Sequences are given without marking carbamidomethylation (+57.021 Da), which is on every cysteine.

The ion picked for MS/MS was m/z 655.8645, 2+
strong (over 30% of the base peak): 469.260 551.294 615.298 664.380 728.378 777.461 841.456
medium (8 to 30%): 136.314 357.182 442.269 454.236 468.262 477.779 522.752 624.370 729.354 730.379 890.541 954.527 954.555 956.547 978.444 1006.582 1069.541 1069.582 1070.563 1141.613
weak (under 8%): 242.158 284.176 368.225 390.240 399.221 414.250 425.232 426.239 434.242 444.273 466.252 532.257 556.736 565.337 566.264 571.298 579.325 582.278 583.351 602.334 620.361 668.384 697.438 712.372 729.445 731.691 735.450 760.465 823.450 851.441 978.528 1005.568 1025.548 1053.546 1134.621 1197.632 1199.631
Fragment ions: {"284.176": "y2", "468.262": "y4", "615.298": "y5", "728.378": "y6", "841.456": "y7", "954.555": "y8", "477.779": "y8++", "1069.582": "y9", "1197.632": "y11", "357.182": "b4", "583.351": "b6", "664.380": "y6-CH4SO", "823.450": "y7-H2O", "469.260": "y8-NH3++", "565.337": "b6-H2O"}
Candidate sequences:
1. LGADLIIM[Oxidation]PSHK (very strong)
Molecular formula: C58H99N15O17S
Calculated mass: 1309.7064 Da
Precursor mass error: +6.1 ppm
Intensity explained: 49%
Backbone bonds with an ion: 8 of 11
Measured neutral mass: 1309.714 Da

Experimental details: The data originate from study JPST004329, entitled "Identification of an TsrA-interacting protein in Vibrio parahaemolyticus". The study asks how the small protein TsrA represses the type III secretion system 2 regulator VtrB in Vibrio parahaemolyticus. His-tagged TsrA on Ni-NTA beads was incubated with bacterial lysate, and a co-purifying band of about 17 kDa was cut from an SDS-PAGE gel and identified by LC-MS/MS. Conditions of this sample: organism: Vibrio parahaemolyticus; strain: RIMD2210633. Protein digestion was performed with trypsin.